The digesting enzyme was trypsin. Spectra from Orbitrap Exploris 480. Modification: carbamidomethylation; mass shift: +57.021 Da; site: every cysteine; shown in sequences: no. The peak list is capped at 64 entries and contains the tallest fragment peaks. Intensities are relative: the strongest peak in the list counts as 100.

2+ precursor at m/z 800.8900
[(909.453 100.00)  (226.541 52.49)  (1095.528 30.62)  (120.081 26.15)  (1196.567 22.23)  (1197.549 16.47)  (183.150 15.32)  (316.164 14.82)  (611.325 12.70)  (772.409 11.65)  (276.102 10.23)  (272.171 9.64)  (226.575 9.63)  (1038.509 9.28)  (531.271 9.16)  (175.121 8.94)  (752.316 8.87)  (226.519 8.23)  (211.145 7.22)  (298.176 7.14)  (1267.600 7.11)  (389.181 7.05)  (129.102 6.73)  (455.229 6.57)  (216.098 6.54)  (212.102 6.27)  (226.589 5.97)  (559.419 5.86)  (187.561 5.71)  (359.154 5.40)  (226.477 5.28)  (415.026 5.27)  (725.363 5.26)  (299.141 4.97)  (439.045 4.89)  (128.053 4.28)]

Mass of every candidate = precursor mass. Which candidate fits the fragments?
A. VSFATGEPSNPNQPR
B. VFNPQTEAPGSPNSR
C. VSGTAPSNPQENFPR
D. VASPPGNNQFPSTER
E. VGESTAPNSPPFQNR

Candidate A. Ion types: b and y; matched: 10 for A, 1 for B, 2 for C, 2 for D and 1 for E.

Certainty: confident, 99%
Matched peaks: 175.121 -> y1+, 272.171 -> y2+, 611.325 -> y5+, 725.363 -> y6+, 909.453 -> y8+, 455.229 -> y8++, 1038.509 -> y9+, 1095.528 -> y10+, 1196.567 -> y11+, 1267.600 -> y12+, 316.164 -> b3-H2O+, 212.102 -> NP internal, 359.154 -> ATGE internal, 120.081 -> imm. F